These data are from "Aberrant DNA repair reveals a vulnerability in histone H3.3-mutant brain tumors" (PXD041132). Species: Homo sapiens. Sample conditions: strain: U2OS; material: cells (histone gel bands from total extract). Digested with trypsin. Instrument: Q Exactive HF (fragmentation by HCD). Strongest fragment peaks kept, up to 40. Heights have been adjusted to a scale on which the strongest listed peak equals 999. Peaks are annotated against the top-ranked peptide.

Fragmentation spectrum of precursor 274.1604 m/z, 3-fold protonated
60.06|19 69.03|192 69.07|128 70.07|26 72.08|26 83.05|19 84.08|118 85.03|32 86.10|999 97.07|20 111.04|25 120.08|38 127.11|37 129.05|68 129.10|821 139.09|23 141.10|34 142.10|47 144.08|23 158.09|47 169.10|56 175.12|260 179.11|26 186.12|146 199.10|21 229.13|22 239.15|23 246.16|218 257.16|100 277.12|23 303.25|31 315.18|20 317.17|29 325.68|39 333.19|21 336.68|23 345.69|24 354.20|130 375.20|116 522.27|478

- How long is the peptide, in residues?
  Residues: 7.

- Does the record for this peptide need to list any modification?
  Negative.

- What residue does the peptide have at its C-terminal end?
  Arginine, symbol R.

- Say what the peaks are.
  86.10 (imm L/I) | 522.27 (y4) | 175.12 (y1) | 246.16 (y2) | 186.12 (internal GK) | 354.20 (y6(2+)) | 84.08 (imm K-17) | 375.20 (y3) | 158.09 (y1-17) | 325.68 (y5(2+)) | 120.08 (imm F) | 141.10 (b3-18(2+)) | 317.17 (y5-17(2+)) | 345.69 (y6-17(2+)) | 277.12 (internal FE) | 229.13 (y2-17) | 333.19 (internal GKF)

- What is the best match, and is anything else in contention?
  IGKFEAR (confidence 99%)

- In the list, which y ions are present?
  y1, y2, y3, y4, y5 and y6.

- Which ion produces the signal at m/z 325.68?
  The ion at m/z 325.68 is y5(2+), corresponding to the last 5 residues (KFEAR), charge 2+.

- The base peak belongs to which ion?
  The peak at m/z 86.10 comes from imm L/I, that is, the immonium ion of leucine or isoleucine.